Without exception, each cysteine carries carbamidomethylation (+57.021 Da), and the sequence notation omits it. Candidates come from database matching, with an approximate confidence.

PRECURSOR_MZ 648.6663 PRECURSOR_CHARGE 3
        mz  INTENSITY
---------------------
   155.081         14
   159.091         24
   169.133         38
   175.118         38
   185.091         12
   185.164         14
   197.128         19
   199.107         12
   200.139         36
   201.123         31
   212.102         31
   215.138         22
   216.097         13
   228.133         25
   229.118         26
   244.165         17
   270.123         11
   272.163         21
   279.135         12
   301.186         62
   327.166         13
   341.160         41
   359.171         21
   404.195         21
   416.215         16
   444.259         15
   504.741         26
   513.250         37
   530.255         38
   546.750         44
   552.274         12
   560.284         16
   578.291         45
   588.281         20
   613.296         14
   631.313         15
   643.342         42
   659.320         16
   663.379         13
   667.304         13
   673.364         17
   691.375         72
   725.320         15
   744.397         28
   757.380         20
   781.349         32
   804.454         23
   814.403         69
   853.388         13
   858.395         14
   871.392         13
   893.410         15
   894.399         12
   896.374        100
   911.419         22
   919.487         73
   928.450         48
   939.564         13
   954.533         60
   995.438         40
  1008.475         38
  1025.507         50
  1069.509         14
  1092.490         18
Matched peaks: 244.165: y2; 301.186: y3; 416.215: y4; 504.741: y10-NH3²⁺; 513.250: y10²⁺; 530.255: y5; 643.342: y6; 663.379: a6; 673.364: b6-H2O; 691.375: b6; 757.380: y7; 804.454: b7; 814.403: y8; 911.419: y9-NH3; 919.487: b8; 928.450: y9; 1008.475: y10-NH3; 1025.507: y10
Interpretation: KTQSFVLDPNGNLNDGPK (very high, 99%)
Elemental formula: C84H134N24O29 | Intensity explained: 38% | Bond coverage: 11 of 17 | Residues the ladder does not order: K1-V6, P17-K18

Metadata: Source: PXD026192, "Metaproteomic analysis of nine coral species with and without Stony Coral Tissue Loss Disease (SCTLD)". The sample: organism: Meandrina meandrites; material: coral nubbin (tissue with skeleton). Digestion protease: trypsin. Acquired on Orbitrap Fusion Lumos.